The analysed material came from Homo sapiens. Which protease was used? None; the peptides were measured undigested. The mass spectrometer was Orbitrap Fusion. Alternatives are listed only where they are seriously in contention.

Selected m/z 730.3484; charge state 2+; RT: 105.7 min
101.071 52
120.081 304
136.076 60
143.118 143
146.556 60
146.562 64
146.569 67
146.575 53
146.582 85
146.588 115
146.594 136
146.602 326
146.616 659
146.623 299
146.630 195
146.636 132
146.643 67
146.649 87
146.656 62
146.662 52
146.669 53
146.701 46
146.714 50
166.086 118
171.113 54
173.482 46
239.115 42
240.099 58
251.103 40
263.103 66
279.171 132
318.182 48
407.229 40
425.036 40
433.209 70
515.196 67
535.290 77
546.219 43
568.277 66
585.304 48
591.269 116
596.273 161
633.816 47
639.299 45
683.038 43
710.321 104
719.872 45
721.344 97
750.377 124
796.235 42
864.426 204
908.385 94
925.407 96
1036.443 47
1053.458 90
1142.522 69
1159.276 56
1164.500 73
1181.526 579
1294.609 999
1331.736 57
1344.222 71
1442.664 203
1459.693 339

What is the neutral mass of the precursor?
1458.682 Da, which is the difference m/z − 1.00728 multiplied by 2.

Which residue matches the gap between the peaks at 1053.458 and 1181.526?
Observed 128.068, residue mass 128.059, matched to glutamine (Q).

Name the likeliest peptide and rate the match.
GLFDYNSQQQLF
Estimated confidence: high, 99%

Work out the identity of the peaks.
101.071  imm(Q)
120.081  imm(F)
136.076  imm(Y)
143.118  a2
166.086  y1
171.113  b2
263.103  int(FD)
279.171  y2
318.182  b3
407.229  y3
433.209  b4
535.290  y4
568.277  a5
596.273  b5
710.321  b6
721.344  parent-H2O²⁺
750.377  y6
864.426  y7
908.385  b8-NH3
925.407  b8
1036.443  b9-NH3
1053.458  b9
1142.522  y9
1164.500  b10-NH3
1181.526  b10
1294.609  b11
1459.693  parent

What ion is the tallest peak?
The peak at m/z 1294.609 is the ion b11, which here means the first 11 residues (GLFDYNSQQQL), charge 1+.